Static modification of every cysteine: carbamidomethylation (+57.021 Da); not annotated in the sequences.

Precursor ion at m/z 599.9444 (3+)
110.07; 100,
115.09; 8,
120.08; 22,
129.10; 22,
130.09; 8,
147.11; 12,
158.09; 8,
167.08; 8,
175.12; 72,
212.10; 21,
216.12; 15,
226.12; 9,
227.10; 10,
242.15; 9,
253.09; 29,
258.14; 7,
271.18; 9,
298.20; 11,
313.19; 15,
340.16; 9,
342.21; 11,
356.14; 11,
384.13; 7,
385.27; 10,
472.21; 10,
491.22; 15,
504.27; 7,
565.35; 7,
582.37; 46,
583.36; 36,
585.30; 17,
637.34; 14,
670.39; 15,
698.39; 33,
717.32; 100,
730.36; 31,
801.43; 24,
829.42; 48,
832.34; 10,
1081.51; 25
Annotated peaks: [(175.12, "y1"), (491.22, "y4"), (717.32, "y6"), (832.34, "y7"), (472.21, "b4"), (585.30, "b5"), (698.39, "b6"), (829.42, "b7"), (1081.51, "b9"), (158.09, "y1-NH3"), (670.39, "a6"), (801.43, "a7"), (227.10, "int. PE"), (253.09, "int. HD"), (384.13, "int. MHD"), (110.07, "imm. H")]
Potential peptides:
- ARDELLMHDPESNDR, near certain
Mods: none
Chemical formula: C72H116N24O28S
Precursor mass error: +0.1 ppm
Matched intensity: 59%
Bond coverage: 8 of 14
Observed mass: 1796.811 Da
Order taken from the database: A1-E4, P10-E11, S12-D14

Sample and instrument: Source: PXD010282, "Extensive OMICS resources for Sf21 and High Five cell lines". Organisms in this study: Spodoptera frugiperda and Trichoplusia ni. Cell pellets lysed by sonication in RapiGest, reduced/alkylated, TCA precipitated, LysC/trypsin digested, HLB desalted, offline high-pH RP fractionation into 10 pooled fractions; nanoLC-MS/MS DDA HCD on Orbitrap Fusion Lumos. Experimental condition: strain: Sf21; material: cells; extract: tryptic peptides, high pH reversed-phase prefractionated; method: MaxQuant Andromeda peak list, HCD FTMS. The sample was digested using trypsin. The software merged each recognised isotope cluster into one peak at charge 1.